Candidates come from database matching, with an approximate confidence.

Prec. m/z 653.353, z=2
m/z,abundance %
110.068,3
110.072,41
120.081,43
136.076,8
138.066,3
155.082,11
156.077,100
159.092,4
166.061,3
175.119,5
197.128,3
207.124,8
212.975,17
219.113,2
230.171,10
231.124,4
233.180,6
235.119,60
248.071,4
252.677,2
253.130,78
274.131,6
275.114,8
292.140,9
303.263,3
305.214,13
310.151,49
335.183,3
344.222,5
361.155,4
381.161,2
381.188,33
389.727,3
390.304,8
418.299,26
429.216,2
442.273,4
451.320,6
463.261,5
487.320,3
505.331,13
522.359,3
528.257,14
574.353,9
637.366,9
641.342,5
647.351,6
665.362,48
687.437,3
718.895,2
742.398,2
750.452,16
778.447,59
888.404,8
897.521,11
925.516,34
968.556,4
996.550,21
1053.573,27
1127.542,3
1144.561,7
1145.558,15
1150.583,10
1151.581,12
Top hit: (tmtpro)-LSC(cam)LFAGPH
Conf.: near certain, 99%
Modifications: a TMTpro tag on the N-terminus and carbamidomethylation on C3 | Molecular formula: C53[13C]7H93N13[15N]2O15S | Theoretical neutral mass: 1304.6872 Da | Backbone bonds with an ion: 8 of 8 | Source protein: Sorting nexin-8 (SNX8, Q9Y5X2) | Position in protein: 440-448 | Protein's organism: Homo sapiens | Measured neutral mass: 1304.691 Da
Labelled peaks: 156.08 y_1; 253.13 y_2; 310.15 y_3; 381.19 y_4; 528.26 y_5; 641.34 y_6; 888.40 y_8; 418.30 b_1; 505.33 b_2; 665.36 b_3; 778.45 b_4; 925.52 b_5; 996.55 b_6; 1053.57 b_7; 138.07 y_1-H2O; 235.12 y_2-H2O; 292.14 y_3-H2O; 487.32 b_2-H2O; 647.35 b_3-H2O; 390.30 a_1; 637.37 a_3; 750.45 a_4; 897.52 a_5; 968.56 a_6; 155.08 int. GP; 219.11 int. FA; 248.07 int. SC(cam); 361.16 int. SC(cam)L; 110.07 immonium H; 120.08 immonium F; 305.21 intact tag

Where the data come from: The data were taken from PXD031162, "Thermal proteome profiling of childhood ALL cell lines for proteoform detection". Species of origin: Homo sapiens. Thermal proteome profiling of 20 childhood B cell precursor acute lymphoblastic leukemia cell lines was used to detect functional proteoform groups from peptide melting curves and to link proteoform thermal stability to drug sensitivity. Each TMTpro 16-plex set combines eight heating temperatures (41–63 °C) of two cell lines and was deeply fractionated by HiRIEF before LC-MS/MS. Proteins were digested with trypsin. The measurements used Q Exactive HF as the mass spectrometer and HCD for fragmentation.